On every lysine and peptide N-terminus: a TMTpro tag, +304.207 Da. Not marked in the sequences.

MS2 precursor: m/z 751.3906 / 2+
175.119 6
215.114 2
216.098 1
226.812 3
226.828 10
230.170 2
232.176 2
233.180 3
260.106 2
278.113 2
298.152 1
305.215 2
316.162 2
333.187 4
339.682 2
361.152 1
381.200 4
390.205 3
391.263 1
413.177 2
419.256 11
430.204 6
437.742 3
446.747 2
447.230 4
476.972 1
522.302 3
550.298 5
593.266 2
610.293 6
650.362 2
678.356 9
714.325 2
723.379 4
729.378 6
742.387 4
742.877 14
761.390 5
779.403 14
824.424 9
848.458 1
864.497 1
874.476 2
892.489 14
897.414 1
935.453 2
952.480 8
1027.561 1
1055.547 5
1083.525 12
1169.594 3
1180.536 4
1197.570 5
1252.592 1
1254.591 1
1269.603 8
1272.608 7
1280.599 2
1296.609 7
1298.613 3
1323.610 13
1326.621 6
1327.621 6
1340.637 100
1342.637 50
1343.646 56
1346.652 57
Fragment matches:
  175.12 y1
  333.19 y3
  447.23 y4
  610.29 y5
  723.38 y6
  824.42 y7
  952.48 y8
  1083.53 y9
  419.26 b1
  550.30 b2
  678.36 b3
  779.40 b4
  892.49 b5
  1055.55 b6
  1169.59 b7
  215.11 y2-NH3
  316.16 y3-NH3
  430.20 y4-NH3
  593.27 y5-NH3
  935.45 y8-NH3
  761.39 b4-H2O
  874.48 b5-H2O
  391.26 a1
  522.30 a2
  650.36 a3
  864.50 a5
  1027.56 a6
  742.39 prec-H2O++
  742.88 prec-NH3++
  361.15 int. MQT
  305.22 tag ion
Best match: NMQTLYNTGR
Match confidence: near certain, 99%
Formula: C57[13C]7H105N17[15N]2O20S; Error: -0.9 ppm; Backbone bonds with an ion: 8 of 9

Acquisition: For digestion, trypsin was used. Note that the instrument was Orbitrap Fusion Lumos.